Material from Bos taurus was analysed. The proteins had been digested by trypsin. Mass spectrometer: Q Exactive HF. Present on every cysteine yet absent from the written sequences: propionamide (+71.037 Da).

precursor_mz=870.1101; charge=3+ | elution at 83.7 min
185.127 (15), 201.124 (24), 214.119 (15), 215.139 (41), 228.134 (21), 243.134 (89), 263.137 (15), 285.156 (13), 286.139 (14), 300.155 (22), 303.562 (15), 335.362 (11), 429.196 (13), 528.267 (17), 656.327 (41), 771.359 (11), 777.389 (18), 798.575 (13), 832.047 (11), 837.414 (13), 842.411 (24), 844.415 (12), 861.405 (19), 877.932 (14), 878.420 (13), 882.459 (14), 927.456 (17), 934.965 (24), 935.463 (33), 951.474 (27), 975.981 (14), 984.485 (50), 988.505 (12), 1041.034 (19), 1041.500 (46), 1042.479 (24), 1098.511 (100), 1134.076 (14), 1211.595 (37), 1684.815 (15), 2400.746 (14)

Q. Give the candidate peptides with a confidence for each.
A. LEVDAIVNAANSSLLGGGGVDGCIHR
Conf.: near certain, 99%
Competing matches: none

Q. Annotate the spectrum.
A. 185.13 (int(AI)); 201.12 (int(SL)); 214.12 (int(VN)); 215.14 (a2); 228.13 (int(LGG)); 243.13 (b2); 285.16 (int(VNA)); 286.14 (int(VDA)); 300.16 (y4++); 528.27 (b5); 656.33 (y5); 771.36 (y6); 842.41 (y17++); 877.93 (y18++); 927.46 (y8); 934.97 (y19++); 935.46 (y19++ M+1); 975.98 (y20-NH3++); 984.49 (y9); 1041.03 (y21++); 1041.50 (y10); 1098.51 (y11); 1134.08 (y23++); 1211.60 (y12)

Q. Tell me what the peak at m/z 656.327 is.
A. At m/z 656.327 the ion is y5, which denotes the last 5 residues (GCIHR), charge 1+.